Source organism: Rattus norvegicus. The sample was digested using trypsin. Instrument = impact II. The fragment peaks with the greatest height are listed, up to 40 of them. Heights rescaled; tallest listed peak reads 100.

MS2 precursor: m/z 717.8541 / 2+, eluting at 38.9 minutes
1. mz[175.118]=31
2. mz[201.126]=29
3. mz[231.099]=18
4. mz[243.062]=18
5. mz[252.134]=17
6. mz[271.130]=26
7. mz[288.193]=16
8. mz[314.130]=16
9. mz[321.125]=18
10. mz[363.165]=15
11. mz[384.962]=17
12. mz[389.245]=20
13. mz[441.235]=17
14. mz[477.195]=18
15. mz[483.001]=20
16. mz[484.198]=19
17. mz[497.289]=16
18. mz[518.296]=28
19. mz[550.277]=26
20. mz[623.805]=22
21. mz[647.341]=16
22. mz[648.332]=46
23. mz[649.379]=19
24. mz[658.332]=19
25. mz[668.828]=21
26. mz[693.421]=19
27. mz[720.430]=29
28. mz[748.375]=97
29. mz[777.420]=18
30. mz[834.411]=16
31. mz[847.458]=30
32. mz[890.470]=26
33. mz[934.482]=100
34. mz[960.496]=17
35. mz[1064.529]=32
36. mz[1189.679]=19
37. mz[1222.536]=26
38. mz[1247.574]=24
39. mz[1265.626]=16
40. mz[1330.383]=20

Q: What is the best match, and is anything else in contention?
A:
- GLNSESVTEETLR (confident, 99%)

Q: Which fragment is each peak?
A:
y1 175.118
y3 389.245
y4 518.296
y5 647.341
y6 748.375
y7 847.458
y8 934.482
y11-NH3 1247.574
y11-H2O++ 623.805
b5-NH3 484.198

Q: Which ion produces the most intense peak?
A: It is y8 at m/z 934.482: the last 8 residues (SVTEETLR), charge 1+.

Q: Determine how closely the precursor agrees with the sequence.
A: Calc. m/z 717.8572, error -4.3 ppm.